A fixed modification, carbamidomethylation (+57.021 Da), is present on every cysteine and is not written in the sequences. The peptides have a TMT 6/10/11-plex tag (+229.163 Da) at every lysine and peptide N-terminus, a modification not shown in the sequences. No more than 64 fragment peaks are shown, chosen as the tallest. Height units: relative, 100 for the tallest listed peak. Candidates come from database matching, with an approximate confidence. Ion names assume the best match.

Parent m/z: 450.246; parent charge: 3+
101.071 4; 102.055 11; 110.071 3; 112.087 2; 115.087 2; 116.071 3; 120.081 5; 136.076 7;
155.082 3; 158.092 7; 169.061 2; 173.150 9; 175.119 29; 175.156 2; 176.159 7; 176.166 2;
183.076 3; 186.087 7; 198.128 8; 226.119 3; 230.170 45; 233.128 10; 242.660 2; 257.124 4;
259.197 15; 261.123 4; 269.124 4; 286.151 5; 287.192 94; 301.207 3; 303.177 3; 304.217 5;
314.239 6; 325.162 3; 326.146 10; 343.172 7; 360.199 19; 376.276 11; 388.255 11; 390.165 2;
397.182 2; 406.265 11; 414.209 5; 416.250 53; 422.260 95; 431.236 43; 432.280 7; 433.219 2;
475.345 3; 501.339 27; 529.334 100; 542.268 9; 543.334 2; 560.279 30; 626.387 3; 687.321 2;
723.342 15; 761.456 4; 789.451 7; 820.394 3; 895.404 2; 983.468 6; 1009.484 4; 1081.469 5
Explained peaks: 175.12: y1 +R; 303.18: y2 +Q; 360.20: y3 +G; 431.24: y4 +A; 560.28: y5 +E; 723.34: y6 +Y; 820.39: y7 +P; 416.25: b1 +W; 529.33: b2 +L; 626.39: b3 +P; 789.45: b4 +Y; 158.09: y1-17; 286.15: y2-17; 343.17: y3-17; 414.21: y4-17; 542.27: y5-18; 388.26: a1; 501.34: a2; 761.46: a4; 186.09: internal GQ; 233.13: internal PY-28; 257.12: internal AGQ; 261.12: internal PY; 390.17: internal PYE; 101.07: Q immonium; 102.06: E immonium; 112.09: R-17 immonium; 136.08: Y immonium; 230.17: whole tag
Best candidate: WLPYEAGQR
Conf.: 99%
Modifications: only the fixed ones
Formula: C60[13C]4H94N15[15N]O16
Calculated mass: 1347.7138 Da
Intensity explained: 58%
Cleavages seen: 8 of 8
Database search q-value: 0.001
Species: Homo sapiens
Precursor neutral mass: 1347.716 Da

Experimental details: Species of origin: Homo sapiens. Sample conditions: material: esophageal biopsy; multiplexed: Barrett's esophagus, paired adjacent normal and non-Barrett's control biopsies. Digestion: trypsin. Acquisition was done on Q Exactive HF-X. Where isotope peaks gave a fragment's charge, it was converted to its singly charged m/z.